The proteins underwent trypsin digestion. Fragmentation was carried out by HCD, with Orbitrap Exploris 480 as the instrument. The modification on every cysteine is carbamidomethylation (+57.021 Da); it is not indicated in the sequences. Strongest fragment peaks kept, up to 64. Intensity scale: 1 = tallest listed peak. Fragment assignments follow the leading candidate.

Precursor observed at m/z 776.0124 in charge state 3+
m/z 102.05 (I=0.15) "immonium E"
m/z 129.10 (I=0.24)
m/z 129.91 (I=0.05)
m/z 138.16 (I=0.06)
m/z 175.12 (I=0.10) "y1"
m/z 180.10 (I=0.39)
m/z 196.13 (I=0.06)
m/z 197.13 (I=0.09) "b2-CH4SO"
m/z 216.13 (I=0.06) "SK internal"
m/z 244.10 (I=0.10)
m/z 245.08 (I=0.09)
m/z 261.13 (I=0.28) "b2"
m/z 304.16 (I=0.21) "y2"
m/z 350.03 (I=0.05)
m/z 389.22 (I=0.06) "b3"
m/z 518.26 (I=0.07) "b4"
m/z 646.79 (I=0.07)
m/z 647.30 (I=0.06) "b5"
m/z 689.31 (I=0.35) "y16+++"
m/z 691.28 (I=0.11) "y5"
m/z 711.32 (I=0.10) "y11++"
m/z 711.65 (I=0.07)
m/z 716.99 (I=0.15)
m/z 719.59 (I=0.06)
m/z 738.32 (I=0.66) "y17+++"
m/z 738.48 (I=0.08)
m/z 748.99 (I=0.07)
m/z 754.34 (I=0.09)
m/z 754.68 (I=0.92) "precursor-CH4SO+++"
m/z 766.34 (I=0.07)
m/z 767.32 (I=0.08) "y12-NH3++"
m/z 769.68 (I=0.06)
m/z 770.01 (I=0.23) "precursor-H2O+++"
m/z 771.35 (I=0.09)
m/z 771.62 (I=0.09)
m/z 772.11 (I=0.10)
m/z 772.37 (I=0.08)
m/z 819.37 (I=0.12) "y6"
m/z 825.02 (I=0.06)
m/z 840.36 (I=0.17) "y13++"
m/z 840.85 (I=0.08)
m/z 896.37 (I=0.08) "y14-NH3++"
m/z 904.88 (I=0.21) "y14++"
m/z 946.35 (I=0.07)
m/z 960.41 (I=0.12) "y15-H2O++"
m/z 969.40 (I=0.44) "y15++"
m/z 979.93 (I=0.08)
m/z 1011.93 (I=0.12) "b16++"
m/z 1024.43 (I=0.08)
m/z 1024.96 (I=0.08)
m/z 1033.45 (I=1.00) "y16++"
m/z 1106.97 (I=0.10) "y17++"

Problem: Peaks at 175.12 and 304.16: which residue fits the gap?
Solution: The residue matching the gap of 129.04 is glutamate (E), residue mass 129.04.

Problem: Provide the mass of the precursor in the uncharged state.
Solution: That works out to 2325.015 Da: (m/z − 1.00728) × 3.

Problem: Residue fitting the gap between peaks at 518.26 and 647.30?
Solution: The gap amounts to 129.04; the matching residue is glutamate (E) at residue mass 129.04.

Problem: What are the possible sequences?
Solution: IM(ox)KEEEEEEESKKEEEER [99%]